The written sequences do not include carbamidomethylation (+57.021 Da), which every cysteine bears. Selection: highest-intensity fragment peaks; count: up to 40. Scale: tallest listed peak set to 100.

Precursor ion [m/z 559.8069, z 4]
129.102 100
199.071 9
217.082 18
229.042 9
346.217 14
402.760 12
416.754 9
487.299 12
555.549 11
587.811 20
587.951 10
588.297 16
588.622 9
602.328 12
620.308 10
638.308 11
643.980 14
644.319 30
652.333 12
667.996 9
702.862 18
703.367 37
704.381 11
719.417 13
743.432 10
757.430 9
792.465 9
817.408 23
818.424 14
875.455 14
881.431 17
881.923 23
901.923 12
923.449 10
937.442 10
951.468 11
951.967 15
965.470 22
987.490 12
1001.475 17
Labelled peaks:
703.367: y7+
817.408: y8+
587.811: y12++
702.862: y14++
875.455: b16++
719.417: b6+
652.333: y13++
487.299: y5+
602.328: y6+
555.549: parent-NH3++++
416.754: b7++
Shortlist:
* KSRFTVLTESAAKNTDAVRAA (90%)
PTMs: none
Elemental formula: C95H162N30O32
Precursor error: +0.6 ppm
Bond coverage: 8 of 20
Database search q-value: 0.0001
Protein: Neurofilament light polypeptide (NEFL, P07196)
Species: Homo sapiens
Observed mass: 2235.198 Da

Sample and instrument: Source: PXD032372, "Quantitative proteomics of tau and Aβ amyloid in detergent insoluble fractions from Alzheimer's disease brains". The biological material was derived from Homo sapiens. Sample conditions: material: frontal cortex; clinical group: Alzheimer's disease. Protease for the digest: Lys-N. Data were collected with HCD fragmentation on Orbitrap Eclipse.